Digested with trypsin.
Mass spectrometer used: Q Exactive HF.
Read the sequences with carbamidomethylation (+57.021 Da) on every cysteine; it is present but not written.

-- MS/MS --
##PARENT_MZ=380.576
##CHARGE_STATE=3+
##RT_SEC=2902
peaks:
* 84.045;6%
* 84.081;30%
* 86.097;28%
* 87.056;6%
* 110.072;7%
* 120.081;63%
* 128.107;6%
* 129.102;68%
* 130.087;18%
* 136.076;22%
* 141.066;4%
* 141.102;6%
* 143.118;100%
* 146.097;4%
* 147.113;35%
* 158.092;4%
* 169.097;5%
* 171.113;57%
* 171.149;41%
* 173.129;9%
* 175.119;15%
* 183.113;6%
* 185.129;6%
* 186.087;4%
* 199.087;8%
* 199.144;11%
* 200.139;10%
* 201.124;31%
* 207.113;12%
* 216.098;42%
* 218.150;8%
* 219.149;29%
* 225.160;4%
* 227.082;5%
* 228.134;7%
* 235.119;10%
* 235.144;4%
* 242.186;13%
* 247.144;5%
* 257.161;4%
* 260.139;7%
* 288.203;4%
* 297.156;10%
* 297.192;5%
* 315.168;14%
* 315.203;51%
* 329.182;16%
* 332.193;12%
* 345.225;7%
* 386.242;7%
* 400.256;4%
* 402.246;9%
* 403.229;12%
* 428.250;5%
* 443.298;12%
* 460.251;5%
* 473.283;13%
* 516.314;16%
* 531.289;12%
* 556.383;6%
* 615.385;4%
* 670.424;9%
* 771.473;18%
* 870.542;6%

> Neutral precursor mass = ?
1138.706 Da, obtained as 3 × (m/z − 1.00728).

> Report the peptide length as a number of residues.
The peptide has 11 residues.

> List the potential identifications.
#1 VAVVTNLKPAK (confident, 99%)

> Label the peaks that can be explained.
147.113: y(1)
218.150: y(2)
315.203: y(3)
443.298: y(4)
556.383: y(5)
670.424: y(6)
771.473: y(7)
386.242: y(7)^2+
870.542: y(8)
171.113: b(2)
129.102: y(1)-H2O
130.087: y(1)-NH3
200.139: y(2)-H2O
201.124: y(2)-NH3
297.192: y(3)-H2O
143.118: a(2)
242.186: a(3)
297.156: int(VTN-H2O)
315.168: int(VTN)
329.182: int(TNL)
428.250: int(VTNL)
84.081: imm(K-NH3)
86.097: imm(L/I)
87.056: imm(N)